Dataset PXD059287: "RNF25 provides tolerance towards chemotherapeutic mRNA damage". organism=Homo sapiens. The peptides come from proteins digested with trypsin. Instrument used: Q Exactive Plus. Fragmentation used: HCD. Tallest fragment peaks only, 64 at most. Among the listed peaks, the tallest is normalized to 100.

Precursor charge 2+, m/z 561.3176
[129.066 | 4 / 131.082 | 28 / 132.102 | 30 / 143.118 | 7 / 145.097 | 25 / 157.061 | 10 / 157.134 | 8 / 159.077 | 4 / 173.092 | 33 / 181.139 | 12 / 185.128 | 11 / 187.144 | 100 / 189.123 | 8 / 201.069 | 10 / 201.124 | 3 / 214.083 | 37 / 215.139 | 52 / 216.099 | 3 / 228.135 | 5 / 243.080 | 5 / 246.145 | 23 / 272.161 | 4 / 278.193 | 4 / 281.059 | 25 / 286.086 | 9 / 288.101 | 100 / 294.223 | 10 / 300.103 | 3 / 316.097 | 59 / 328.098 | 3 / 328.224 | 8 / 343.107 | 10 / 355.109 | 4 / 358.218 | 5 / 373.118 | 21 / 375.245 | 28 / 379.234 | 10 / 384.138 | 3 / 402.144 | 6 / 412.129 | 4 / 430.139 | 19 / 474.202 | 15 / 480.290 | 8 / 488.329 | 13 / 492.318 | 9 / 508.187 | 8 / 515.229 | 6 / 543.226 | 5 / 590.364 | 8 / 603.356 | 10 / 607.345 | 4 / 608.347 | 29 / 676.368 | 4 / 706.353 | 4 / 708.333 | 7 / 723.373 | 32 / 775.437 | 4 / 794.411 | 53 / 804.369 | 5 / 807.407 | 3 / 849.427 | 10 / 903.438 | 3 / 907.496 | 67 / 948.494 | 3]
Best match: TLLADQGEIR[Label:13C(6)], very high
Elemental formula: C41[13C]6H82N14O17 | Calculated mass: 1120.6184 Da | Precursor mass error: +2.0 ppm | Backbone bonds with an ion: 7 of 9 | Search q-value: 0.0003 | Stretches of unproven order: T1-L2, G7-E8
Ion assignments: 181.139 y1, 294.223 y2, 480.290 y4, 608.347 y5, 723.373 y6, 794.411 y7, 907.496 y8, 215.139 b2, 328.224 b3, 706.353 y6-NH3, 187.144 a2